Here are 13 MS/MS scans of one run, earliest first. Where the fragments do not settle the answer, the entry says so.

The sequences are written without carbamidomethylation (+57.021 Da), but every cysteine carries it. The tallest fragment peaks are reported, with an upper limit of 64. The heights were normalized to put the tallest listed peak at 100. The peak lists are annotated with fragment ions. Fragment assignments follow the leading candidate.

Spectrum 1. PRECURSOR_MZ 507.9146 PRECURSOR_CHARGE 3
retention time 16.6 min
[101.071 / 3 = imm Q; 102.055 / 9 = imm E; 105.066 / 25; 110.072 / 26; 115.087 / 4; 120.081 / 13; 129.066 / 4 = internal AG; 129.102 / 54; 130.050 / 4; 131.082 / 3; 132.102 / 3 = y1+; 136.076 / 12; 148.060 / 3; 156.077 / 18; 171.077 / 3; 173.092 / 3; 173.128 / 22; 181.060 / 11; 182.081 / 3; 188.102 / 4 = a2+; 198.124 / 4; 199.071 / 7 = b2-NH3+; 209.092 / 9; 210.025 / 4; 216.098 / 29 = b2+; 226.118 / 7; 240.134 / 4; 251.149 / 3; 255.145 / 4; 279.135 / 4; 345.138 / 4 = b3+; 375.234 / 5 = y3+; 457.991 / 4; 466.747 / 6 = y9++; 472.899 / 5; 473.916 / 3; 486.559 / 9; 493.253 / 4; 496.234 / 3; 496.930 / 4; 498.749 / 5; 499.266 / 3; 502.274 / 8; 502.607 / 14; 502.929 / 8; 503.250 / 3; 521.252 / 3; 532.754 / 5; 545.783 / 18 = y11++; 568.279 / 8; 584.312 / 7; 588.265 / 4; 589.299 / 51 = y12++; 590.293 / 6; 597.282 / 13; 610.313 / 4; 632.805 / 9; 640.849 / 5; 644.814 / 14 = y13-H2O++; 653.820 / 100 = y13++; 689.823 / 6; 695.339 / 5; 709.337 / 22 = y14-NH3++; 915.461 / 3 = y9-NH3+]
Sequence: SQESSAGTGRADRSL
Match confidence: 98%
Next best: -
Backbone bonds with an ion: 6 of 14; Source protein: PWWP domain-containing DNA repair factor 3A (PWWP3A, Q2TAK8); Order taken from the database: S1-Q2, S5-A6, G7-D12, R13-S14

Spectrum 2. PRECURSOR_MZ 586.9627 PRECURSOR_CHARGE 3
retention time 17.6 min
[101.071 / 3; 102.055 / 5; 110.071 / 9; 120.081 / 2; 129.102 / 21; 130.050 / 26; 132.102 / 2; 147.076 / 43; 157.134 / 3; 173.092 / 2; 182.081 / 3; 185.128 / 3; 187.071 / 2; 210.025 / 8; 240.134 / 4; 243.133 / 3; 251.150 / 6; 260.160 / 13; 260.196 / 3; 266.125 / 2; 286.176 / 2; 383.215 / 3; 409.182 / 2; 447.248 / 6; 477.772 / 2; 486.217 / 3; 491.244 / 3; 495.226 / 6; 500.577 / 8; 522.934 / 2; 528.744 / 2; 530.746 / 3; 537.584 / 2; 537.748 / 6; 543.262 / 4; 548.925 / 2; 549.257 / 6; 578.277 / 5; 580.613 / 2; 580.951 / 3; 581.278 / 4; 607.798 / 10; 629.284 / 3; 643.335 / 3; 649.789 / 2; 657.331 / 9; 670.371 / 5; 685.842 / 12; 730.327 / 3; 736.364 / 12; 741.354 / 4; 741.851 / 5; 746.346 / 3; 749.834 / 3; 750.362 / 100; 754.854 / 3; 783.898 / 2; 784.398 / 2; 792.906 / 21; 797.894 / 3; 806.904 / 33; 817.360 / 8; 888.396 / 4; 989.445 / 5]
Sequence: not identified

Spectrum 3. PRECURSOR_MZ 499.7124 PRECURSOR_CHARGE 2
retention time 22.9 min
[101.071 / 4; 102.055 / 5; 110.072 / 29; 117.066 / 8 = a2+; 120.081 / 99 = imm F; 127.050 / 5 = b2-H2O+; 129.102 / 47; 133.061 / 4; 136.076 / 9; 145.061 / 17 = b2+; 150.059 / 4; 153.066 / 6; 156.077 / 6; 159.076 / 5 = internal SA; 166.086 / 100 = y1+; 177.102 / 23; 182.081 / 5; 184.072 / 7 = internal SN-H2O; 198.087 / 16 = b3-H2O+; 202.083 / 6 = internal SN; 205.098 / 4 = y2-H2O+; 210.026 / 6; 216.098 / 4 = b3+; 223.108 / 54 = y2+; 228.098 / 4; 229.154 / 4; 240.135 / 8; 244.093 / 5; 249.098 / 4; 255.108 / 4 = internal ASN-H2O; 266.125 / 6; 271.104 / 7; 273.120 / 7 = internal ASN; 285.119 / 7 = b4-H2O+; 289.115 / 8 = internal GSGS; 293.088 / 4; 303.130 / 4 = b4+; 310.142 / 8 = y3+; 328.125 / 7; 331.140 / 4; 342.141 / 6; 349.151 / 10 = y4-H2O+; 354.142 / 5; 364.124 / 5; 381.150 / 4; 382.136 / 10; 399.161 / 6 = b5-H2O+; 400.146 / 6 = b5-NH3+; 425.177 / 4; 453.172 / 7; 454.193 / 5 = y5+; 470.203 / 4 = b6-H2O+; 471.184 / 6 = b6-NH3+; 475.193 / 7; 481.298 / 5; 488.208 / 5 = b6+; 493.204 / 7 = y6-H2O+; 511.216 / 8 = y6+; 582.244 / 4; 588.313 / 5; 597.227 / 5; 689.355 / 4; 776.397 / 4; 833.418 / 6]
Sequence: GSASNAGSGSGF
Match confidence: 99%
Next best: -
Backbone bonds with an ion: 8 of 11; Source protein: TAR DNA-binding protein 43 (TARDBP, Q13148); Order taken from the database: G1-S2, N5-A6, S8-G9

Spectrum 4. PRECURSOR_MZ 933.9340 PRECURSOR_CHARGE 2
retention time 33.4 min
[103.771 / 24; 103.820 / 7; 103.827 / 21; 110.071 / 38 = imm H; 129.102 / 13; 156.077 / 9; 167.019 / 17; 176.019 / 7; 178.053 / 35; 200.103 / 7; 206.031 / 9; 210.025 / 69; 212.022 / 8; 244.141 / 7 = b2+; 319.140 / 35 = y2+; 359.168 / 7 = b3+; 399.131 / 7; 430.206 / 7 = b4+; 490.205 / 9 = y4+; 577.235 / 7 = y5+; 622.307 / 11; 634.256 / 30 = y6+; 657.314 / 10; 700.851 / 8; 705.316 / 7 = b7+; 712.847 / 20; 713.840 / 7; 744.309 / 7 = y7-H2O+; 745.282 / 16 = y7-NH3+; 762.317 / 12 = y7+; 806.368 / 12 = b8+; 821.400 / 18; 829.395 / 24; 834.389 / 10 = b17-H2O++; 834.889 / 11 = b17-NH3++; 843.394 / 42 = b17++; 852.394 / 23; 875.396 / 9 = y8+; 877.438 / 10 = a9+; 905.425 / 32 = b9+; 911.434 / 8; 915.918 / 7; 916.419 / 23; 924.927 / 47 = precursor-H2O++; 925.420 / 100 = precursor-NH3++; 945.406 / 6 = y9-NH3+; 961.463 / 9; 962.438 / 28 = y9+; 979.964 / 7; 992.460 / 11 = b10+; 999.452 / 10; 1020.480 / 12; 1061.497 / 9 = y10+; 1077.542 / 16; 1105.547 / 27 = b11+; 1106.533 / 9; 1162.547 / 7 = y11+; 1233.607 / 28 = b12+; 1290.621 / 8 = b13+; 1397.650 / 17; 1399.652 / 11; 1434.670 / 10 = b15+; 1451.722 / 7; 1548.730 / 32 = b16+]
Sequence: SRDASTSTVSIQGSGNHY
Match confidence: 99%
Next best: -
Backbone bonds with an ion: 14 of 17; Source protein: Disks large-associated protein 1 (DLGAP1, O14490); Order taken from the database: S1-R2, S5-S7

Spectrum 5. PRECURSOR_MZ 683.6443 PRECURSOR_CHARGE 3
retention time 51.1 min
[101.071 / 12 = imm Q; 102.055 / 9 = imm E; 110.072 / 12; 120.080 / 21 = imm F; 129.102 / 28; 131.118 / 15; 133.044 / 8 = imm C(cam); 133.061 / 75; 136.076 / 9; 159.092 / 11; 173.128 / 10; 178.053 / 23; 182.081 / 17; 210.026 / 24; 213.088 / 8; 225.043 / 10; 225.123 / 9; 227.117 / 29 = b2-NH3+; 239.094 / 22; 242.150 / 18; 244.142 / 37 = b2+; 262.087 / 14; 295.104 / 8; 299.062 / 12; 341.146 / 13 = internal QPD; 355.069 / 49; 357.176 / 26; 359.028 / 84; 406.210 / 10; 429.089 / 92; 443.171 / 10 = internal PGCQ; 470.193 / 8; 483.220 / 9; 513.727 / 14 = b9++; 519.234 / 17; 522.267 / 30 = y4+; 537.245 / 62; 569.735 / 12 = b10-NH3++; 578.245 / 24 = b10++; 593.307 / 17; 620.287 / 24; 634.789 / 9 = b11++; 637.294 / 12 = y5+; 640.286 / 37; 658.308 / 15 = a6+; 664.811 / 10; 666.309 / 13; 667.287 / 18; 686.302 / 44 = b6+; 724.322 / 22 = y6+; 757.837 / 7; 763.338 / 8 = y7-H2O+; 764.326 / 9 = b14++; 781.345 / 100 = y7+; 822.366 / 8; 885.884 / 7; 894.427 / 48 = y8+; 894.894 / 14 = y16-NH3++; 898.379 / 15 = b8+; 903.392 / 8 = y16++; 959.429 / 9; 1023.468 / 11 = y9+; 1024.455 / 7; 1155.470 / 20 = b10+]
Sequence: SRPGCQPDQELGSDERAF
Match confidence: 90%
Next best: -
Backbone bonds with an ion: 9 of 17; Source protein: Ryanodine receptor 2 (RYR2, Q92736); Order taken from the database: S1-R2, P3-Q6, P7-D8, E15-F18

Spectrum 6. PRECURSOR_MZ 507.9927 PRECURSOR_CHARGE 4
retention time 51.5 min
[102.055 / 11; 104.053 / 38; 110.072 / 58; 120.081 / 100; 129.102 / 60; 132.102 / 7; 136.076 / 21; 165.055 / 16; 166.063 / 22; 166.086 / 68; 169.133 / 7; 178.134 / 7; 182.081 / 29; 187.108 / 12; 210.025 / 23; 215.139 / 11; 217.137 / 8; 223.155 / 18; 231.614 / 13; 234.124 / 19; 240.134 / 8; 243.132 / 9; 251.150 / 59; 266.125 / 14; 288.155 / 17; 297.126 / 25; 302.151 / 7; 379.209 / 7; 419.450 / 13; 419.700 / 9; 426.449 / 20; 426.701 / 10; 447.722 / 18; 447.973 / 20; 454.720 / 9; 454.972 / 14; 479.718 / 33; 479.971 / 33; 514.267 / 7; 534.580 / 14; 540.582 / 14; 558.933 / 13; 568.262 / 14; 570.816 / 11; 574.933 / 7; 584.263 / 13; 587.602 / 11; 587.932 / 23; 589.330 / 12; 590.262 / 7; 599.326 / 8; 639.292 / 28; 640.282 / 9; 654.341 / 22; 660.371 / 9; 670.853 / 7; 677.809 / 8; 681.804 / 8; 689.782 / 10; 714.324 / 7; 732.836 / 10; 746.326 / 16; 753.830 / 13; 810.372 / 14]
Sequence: unassigned

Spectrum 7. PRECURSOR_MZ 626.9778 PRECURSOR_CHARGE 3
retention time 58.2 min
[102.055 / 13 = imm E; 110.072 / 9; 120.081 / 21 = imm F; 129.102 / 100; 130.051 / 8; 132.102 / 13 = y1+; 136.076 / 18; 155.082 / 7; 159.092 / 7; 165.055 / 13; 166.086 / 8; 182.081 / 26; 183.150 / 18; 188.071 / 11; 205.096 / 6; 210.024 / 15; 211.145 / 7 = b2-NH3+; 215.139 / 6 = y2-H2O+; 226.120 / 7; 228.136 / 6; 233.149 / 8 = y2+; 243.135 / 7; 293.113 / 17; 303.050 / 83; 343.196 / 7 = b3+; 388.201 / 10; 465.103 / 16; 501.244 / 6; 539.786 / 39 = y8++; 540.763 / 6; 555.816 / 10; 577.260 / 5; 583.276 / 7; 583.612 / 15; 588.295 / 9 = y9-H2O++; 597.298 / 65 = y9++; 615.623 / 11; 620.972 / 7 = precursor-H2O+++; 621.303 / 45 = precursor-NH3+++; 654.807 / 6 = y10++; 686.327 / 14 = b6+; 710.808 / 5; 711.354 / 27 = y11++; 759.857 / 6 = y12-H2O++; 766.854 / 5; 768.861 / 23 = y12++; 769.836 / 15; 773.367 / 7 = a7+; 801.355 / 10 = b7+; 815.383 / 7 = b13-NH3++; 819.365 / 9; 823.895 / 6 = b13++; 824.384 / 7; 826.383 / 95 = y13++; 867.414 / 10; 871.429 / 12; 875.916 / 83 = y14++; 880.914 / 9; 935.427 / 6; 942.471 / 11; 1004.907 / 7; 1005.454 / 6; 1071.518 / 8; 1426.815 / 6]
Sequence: KVDDIDDRREFQETL
Match confidence: 99%
Next best: -
Backbone bonds with an ion: 9 of 14; Source protein: Unconventional myosin-Ie (MYO1E, Q12965); Order taken from the database: R8-E13

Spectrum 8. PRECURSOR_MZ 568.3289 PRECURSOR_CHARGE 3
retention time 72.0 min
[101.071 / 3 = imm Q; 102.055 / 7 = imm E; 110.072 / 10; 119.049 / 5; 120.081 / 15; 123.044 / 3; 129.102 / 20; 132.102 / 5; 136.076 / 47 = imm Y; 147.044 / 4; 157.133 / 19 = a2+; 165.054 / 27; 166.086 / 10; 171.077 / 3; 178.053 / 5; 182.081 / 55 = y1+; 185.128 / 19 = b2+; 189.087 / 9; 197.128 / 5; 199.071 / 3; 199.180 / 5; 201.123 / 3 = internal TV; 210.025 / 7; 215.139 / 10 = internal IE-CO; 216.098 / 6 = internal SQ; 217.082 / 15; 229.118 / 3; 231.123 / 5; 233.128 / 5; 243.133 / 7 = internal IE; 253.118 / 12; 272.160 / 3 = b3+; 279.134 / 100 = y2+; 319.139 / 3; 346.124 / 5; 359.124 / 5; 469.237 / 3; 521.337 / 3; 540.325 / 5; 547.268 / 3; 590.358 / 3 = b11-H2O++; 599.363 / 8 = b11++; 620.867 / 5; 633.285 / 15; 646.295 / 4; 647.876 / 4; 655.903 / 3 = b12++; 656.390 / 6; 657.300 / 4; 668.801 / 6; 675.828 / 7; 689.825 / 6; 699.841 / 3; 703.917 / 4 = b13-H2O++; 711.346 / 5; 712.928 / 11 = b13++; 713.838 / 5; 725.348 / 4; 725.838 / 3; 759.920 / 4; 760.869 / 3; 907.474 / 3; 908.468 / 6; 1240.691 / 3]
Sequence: IASQTVKKVIEINPY
Match confidence: 90%
Next best: -
Backbone bonds with an ion: 6 of 14; Source protein: Proteasome subunit beta type-5 (PSMB5, P28074); Order taken from the database: I1-A2, Q4-E11

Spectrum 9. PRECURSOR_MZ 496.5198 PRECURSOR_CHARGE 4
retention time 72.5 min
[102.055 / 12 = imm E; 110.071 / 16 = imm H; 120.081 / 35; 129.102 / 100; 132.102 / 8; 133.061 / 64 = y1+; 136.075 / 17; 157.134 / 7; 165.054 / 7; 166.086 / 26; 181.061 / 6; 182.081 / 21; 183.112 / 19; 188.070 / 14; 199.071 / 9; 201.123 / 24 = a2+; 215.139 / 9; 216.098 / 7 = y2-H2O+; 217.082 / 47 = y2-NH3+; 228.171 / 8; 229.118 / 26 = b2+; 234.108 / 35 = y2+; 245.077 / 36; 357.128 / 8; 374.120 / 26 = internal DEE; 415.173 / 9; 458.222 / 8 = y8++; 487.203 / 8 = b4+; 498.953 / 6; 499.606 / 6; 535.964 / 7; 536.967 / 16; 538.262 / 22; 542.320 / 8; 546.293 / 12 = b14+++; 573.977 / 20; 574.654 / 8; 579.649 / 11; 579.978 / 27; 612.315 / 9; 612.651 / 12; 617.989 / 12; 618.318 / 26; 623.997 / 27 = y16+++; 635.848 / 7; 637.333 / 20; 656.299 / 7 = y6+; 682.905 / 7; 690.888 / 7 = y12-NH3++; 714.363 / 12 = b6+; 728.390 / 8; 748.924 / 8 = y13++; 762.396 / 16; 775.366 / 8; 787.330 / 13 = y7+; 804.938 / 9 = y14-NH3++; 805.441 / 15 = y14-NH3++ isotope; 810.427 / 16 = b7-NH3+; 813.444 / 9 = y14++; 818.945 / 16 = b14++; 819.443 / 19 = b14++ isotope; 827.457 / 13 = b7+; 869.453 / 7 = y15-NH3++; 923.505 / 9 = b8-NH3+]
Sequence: LDEEVKLIKKMGDHLTN
Match confidence: 90%
Next best: -
Backbone bonds with an ion: 12 of 16; Order taken from the database: V5-K6, I8-K9, G12-H14

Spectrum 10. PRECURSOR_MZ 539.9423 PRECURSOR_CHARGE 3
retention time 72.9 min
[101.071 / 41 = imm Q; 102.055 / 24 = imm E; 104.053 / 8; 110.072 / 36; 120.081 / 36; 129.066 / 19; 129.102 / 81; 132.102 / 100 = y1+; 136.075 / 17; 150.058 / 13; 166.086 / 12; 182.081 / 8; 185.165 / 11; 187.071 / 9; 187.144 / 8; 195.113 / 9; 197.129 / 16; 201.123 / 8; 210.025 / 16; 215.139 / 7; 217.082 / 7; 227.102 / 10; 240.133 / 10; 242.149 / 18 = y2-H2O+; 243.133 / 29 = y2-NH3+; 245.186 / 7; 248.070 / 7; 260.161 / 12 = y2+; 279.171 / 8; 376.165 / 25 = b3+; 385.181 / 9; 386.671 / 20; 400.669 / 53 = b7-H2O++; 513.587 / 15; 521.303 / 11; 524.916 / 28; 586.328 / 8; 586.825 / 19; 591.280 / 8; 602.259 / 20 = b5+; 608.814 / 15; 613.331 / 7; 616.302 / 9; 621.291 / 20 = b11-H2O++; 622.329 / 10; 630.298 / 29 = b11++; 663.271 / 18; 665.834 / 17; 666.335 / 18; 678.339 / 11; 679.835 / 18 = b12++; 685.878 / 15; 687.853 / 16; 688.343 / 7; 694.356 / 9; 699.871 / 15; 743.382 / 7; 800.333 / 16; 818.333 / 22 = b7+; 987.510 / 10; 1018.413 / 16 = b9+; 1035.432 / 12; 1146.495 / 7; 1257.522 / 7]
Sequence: KSCPETDAEKLVQL
Match confidence: 99%
Next best: -
Backbone bonds with an ion: 7 of 13; Source protein: Peroxisomal carnitine O-octanoyltransferase (CROT, Q9UKG9); Order taken from the database: K1-C3, P4-E5, T6-D7, A8-E9, K10-L11

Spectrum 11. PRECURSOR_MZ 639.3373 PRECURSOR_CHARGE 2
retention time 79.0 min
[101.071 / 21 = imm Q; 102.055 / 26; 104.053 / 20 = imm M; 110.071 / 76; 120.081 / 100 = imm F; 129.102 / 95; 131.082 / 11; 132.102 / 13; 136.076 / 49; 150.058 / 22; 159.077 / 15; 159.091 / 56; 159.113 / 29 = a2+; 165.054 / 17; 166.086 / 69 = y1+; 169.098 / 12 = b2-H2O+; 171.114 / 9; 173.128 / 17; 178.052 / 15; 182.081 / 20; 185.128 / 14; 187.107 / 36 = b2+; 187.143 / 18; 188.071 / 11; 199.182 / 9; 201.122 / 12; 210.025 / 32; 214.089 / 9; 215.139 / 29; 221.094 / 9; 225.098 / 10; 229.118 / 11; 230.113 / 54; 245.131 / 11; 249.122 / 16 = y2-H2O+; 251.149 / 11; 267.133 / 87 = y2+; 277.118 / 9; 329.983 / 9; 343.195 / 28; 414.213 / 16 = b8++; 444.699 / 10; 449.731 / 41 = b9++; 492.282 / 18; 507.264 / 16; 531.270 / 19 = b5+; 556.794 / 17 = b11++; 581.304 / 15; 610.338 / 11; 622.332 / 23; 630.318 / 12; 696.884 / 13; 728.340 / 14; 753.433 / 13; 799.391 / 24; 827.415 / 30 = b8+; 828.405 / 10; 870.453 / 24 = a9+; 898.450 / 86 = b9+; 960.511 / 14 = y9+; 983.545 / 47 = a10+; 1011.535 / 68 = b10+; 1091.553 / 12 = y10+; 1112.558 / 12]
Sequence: VSMGRPAQALTF
Match confidence: 99%
Next best: -
Backbone bonds with an ion: 7 of 11; Source protein: G-protein-signaling modulator 1 (GPSM1, Q86YR5); Order taken from the database: V1-S2, G4-R5, P6-Q8

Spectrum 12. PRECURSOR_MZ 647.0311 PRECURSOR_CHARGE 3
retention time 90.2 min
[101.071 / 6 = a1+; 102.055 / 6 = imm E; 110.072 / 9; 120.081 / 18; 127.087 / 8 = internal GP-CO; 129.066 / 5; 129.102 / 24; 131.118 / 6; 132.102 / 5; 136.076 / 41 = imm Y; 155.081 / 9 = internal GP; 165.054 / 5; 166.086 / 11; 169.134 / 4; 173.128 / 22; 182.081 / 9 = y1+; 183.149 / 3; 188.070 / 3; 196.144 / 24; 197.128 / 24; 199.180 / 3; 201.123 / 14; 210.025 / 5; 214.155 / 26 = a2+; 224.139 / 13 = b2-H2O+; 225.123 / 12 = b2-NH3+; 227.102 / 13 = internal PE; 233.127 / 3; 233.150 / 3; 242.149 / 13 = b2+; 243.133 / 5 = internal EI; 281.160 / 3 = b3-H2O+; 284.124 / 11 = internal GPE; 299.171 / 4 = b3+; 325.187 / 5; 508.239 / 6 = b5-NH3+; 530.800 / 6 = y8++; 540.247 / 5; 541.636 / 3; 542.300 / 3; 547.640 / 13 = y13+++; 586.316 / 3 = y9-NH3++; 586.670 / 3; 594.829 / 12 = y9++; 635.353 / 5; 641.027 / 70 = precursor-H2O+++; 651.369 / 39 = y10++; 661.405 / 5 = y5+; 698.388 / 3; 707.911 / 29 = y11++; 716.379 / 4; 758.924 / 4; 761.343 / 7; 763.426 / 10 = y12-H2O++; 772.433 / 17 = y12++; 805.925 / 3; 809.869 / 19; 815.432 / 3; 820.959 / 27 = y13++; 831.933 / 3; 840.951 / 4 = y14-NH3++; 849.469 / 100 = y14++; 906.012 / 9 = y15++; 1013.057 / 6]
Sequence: QLGPEILQRENPRLIY
Match confidence: 99%
Next best: -
Backbone bonds with an ion: 10 of 15; Source protein: Alpha-methylacyl-CoA racemase (AMACR, Q9UHK6); Order taken from the database: R9-N11, P12-I15

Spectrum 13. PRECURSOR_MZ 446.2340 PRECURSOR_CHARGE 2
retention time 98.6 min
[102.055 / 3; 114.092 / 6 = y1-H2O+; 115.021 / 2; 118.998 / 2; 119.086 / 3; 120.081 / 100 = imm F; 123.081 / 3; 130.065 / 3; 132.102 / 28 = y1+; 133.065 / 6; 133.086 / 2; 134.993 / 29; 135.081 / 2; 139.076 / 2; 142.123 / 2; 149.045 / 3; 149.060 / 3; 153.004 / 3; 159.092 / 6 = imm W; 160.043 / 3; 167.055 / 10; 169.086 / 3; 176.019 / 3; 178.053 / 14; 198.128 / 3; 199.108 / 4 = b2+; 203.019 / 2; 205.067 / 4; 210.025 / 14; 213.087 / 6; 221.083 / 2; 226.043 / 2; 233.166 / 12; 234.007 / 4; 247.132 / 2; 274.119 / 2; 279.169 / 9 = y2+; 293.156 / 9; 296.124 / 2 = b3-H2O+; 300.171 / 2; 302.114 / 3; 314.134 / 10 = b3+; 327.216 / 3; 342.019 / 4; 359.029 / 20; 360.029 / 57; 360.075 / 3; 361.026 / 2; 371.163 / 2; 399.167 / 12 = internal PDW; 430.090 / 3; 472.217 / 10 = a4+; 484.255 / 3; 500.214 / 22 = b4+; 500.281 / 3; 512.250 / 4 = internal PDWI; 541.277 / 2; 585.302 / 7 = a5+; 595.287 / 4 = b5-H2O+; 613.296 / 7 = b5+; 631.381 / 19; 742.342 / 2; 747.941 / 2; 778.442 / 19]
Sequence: TPDWIFL
Match confidence: 85%
Next best: -
Backbone bonds with an ion: 5 of 6; Order taken from the database: T1-P2

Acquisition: Derived from Homo sapiens. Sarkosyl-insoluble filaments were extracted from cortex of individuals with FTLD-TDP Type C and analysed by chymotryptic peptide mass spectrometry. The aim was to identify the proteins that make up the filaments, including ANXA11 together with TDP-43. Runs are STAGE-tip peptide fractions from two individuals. The sample: material: prefrontal cortex, sarkosyl-insoluble filament extract; clinical group: FTLD-TDP type C; extract: sarkosyl-insoluble, chymotrypsin digest; fraction: 1. Enzyme used for proteolysis: chymotrypsin. Which instrument and fragmentation? Q Exactive Plus and HCD.